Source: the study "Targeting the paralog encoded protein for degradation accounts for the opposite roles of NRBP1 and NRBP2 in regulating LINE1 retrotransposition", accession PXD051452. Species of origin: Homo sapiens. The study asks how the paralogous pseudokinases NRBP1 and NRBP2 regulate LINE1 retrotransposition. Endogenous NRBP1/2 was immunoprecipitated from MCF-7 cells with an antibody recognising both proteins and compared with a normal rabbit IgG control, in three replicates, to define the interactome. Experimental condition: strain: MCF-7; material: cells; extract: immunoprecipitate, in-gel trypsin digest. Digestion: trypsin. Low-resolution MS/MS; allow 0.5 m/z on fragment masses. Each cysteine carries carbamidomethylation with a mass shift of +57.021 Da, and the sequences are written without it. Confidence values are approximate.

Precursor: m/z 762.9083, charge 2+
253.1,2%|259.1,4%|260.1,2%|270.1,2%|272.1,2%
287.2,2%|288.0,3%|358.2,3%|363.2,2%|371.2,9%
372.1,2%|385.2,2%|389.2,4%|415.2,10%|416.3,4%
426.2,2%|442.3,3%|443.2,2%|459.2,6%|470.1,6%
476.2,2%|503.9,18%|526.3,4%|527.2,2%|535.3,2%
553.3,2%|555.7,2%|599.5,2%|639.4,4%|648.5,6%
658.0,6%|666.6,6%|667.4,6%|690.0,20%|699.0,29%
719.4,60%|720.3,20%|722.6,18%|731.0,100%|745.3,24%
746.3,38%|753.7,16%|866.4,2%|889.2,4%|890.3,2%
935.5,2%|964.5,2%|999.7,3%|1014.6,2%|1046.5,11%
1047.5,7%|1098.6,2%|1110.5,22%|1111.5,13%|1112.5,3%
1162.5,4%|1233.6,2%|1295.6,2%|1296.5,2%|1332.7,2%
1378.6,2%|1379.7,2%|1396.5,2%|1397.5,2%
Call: KTGKPM[+15.9949]INLYTDK (almost certain)
Formula: C67H113N17O21S; Calculated monoisotopic mass: 1523.8018 Da; Precursor mass error: +0.2 ppm; Backbone bonds with an ion: 7 of 12; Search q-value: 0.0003; Protein match: TATA-binding protein-associated factor 2N (TAF15, Q92804); Location: 265-277; Measured neutral mass: 1523.802 Da; Order not fixed by the main ion series: P5-N8, T11-K13
Peak labels:
253.1,2% ?|259.1,4% a3|260.1,2% ?|270.1,2% ?|272.1,2% ?
287.2,2% b3|288.0,3% ?|358.2,3% ?|363.2,2% y3|371.2,9% ?
372.1,2% ?|385.2,2% ?|389.2,4% ?|415.2,10% b4|416.3,4% ?
426.2,2% ?|442.3,3% ?|443.2,2% ?|459.2,6% ?|470.1,6% ?
476.2,2% ?|503.9,18% ?|526.3,4% y4|527.2,2% ?|535.3,2% ?
553.3,2% ?|555.7,2% y9^2|599.5,2% ?|639.4,4% y5|648.5,6% y11^2
658.0,6% ?|666.6,6% ?|667.4,6% ?|690.0,20% b12^2 or y12-H2O^2|699.0,29% y12^2
719.4,60% ?|720.3,20% ?|722.6,18% ?|731.0,100% ?|745.3,24% ?
746.3,38% ?|753.7,16% precursor-H2O^2|866.4,2% ?|889.2,4% ?|890.3,2% ?
935.5,2% ?|964.5,2% ?|999.7,3% b9|1014.6,2% ?|1046.5,11% ?
1047.5,7% ?|1098.6,2% ?|1110.5,22% y9|1111.5,13% y9 iso1|1112.5,3% ?
1162.5,4% b10|1233.6,2% ?|1295.6,2% y11|1296.5,2% y11 iso1|1332.7,2% ?
1378.6,2% ?|1379.7,2% ?|1396.5,2% ?|1397.5,2% ?